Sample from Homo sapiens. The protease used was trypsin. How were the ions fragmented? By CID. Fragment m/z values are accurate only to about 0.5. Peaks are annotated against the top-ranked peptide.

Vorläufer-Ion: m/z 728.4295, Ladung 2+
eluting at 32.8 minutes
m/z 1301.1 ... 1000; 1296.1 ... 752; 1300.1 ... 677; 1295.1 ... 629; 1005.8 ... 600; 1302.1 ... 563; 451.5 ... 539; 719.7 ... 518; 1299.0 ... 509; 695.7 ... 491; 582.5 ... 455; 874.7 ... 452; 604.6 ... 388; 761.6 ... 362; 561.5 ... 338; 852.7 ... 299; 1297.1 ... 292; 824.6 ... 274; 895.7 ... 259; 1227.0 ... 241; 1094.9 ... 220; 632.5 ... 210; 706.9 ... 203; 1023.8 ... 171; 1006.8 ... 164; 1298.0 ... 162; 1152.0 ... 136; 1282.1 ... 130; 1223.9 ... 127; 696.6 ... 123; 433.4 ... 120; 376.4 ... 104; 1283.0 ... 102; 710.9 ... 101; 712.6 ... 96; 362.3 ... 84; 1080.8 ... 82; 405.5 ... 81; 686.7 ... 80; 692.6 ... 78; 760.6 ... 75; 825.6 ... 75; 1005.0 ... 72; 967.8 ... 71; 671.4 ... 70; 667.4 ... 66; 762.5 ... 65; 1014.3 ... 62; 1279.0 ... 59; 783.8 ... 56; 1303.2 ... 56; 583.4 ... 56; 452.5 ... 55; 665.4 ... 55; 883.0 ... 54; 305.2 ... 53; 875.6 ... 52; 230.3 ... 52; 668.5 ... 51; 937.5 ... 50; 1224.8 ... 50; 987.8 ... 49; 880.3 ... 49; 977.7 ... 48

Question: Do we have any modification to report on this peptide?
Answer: Yes. To be listed: a TMTpro tag on the N-terminus and a TMTpro tag on K8.

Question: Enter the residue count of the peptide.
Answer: Residue count: 8.

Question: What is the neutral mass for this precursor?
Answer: Evaluating 2 × (m/z − 1.00728) gives 1454.844 Da.

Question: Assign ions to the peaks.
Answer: 451.5 = y1, 582.5 = y2, 695.7 = y3, 824.6 = y4, 895.7 = y5, 1023.8 = y6, 1094.9 = y7, 362.3 = b1, 433.4 = b2, 561.5 = b3, 632.5 = b4, 761.6 = b5, 874.7 = b6, 1005.8 = b7, 987.8 = b7-H2O, 405.5 = a2, 977.7 = a7, 719.7 = parent-H2O^2+, 452.5 = y1 isotope, 583.4 = y2 isotope, 696.6 = y3 isotope, 762.5 = b5 isotope, 825.6 = y4 isotope, 875.6 = b6 isotope, 1006.8 = b7 isotope

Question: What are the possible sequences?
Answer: [+304.2071]-GAQAELMK[+304.2071] - confident, 99%

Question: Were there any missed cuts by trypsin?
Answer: It has none.

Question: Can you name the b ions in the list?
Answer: b1, b2, b3, b4, b5, b6 and b7.